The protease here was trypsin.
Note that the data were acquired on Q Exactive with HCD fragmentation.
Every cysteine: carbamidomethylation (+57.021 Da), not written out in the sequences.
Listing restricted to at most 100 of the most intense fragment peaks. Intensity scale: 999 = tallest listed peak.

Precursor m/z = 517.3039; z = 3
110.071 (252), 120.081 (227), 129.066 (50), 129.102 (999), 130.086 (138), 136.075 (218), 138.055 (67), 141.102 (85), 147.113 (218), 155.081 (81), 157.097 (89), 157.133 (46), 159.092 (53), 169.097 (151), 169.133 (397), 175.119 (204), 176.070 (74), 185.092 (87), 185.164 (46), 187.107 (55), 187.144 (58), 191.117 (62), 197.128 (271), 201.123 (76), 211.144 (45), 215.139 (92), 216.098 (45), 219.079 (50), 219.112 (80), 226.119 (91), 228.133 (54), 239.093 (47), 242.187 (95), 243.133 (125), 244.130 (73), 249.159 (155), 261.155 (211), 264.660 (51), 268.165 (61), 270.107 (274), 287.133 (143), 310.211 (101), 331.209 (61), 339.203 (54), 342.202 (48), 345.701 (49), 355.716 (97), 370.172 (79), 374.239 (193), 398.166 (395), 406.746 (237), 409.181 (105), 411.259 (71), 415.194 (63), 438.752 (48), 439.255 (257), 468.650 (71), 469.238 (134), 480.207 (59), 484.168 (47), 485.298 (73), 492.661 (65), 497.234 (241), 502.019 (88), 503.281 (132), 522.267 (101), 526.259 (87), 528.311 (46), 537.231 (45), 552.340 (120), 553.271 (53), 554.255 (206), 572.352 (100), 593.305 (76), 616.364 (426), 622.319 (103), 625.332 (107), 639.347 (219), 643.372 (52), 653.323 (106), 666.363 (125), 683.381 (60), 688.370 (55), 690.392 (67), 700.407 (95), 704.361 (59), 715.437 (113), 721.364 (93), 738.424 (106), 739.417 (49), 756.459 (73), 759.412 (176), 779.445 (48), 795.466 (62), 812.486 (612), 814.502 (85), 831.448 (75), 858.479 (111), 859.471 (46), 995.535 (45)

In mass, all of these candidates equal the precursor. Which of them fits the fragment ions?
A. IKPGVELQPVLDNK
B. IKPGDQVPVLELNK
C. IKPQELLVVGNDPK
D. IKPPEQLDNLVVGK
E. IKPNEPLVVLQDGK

Result: B, IKPGDQVPVLELNK. Count the b and y ions that match: 3 for A, 10 for B, 2 for C, 2 for D and 4 for E.

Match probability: 99%
Interpreted peaks:
129.102 → y1-H2O
130.086 → y1-NH3
147.113 → y1
242.187 → b2
244.130 → y2-NH3
261.155 → y2
270.107 → int PGD
310.211 → int PVL
342.202 → int VLE
374.239 → y3
398.166 → int PGDQ
406.746 → y7++
439.255 → int PVLE
497.234 → int PGDQV
503.281 → y4
552.340 → int PVLEL
616.364 → y5
622.319 → b6-NH3
639.347 → b6
715.437 → y6
795.466 → y7-NH3
812.486 → y7